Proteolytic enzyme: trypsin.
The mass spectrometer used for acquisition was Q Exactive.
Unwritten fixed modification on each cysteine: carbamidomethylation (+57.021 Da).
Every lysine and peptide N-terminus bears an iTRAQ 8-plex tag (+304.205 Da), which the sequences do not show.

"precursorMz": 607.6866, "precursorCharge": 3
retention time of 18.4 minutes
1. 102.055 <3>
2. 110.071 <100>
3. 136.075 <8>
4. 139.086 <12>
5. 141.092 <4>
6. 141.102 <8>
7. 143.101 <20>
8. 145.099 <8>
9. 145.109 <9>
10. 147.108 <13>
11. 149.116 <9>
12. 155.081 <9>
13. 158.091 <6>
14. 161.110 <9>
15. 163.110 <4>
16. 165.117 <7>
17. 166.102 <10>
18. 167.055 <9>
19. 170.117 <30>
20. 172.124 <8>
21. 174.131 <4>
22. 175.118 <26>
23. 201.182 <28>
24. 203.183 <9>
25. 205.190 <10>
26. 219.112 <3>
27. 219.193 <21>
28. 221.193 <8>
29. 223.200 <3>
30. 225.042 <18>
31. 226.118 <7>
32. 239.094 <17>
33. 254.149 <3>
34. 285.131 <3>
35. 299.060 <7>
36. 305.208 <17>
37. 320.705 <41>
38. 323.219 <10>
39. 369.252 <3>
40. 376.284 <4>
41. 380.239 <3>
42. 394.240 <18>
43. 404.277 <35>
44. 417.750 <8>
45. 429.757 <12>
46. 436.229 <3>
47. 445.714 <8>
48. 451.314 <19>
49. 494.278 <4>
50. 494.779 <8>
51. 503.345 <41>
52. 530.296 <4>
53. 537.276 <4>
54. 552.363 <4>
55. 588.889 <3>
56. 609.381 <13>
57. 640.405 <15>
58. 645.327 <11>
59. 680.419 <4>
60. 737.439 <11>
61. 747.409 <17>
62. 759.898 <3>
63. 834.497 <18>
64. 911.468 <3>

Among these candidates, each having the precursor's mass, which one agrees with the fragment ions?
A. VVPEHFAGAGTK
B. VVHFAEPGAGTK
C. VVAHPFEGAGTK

Best fit: B

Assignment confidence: very strong
Assigned peaks: 451.314 is y1 | 552.363 is y2 | 609.381 is y3 | 680.419 is y4 | 737.439 is y5 | 834.497 is y6 | 417.750 is y6^2+ | 404.277 is b1 | 503.345 is b2 | 640.405 is b3 | 320.705 is b3^2+ | 394.240 is b4^2+ | 429.757 is b5^2+ | 494.278 is b6^2+ | 376.284 is a1 | 155.081 is int(PG) | 219.112 is int(FA) | 226.118 is int(PGA) | 285.131 is int(HF) | 102.055 is immonium E | 110.071 is immonium H | 305.208 is cleaved tag